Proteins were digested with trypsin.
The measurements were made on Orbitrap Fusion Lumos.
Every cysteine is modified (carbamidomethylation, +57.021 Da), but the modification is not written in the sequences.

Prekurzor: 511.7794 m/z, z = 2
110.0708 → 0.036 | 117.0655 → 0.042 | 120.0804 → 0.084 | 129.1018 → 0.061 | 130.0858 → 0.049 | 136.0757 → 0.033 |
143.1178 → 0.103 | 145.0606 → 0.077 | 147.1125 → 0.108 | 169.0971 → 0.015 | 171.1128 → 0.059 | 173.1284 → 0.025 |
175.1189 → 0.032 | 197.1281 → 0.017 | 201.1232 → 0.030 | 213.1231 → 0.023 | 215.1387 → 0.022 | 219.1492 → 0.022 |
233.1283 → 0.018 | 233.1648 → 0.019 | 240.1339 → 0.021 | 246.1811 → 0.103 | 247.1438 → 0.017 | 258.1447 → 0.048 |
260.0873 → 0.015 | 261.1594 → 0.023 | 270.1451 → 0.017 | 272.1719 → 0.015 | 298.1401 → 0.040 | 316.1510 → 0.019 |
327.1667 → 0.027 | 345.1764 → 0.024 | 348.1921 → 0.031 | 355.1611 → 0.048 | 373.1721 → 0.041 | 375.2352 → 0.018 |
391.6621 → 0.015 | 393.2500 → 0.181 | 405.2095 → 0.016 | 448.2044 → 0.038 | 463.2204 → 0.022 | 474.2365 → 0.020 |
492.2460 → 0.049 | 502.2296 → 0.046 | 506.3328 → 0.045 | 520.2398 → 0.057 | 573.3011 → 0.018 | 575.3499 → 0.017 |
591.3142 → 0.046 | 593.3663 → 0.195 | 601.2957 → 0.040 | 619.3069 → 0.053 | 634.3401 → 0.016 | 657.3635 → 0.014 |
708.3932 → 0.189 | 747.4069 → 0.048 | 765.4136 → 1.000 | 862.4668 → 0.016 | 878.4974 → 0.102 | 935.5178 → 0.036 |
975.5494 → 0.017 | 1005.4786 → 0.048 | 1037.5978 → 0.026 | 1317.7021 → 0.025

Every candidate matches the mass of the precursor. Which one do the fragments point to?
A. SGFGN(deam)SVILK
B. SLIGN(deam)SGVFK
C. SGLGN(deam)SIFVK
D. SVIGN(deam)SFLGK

It's C: SGLGN(deam)SIFVK. The counts of b and y ions that match are 4 for A, 4 for B, 11 for C and 2 for D.

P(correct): 99%
Assigned peaks:
ion	m/z
a(2)	117.0655
F immonium	120.0804
y(1)-H2O	129.1018
y(1)-NH3	130.0858
int(GL-CO)	143.1178
b(2)	145.0606
y(1)	147.1125
int(GL)	171.1128
int(SI-CO)	173.1284
int(SI)	201.1232
int(FV-CO)	219.1492
int(IF-CO)	233.1648
b(3)-H2O	240.1339
y(2)	246.1811
int(FV)	247.1438
b(3)	258.1447
int(GN(deam)S)	260.0873
int(IF)	261.1594
int(N(deam)SI-H2O)	298.1401
int(N(deam)SI)	316.1510
int(SIF)	348.1921
int(LGN(deam)S)	373.1721
y(3)	393.2500
int(N(deam)SIF)	463.2204
y(4)	506.3328
y(5)-H2O	575.3499
y(5)	593.3663
y(6)	708.3932
y(7)-H2O	747.4069
y(7)	765.4136
y(8)	878.4974
y(9)	935.5178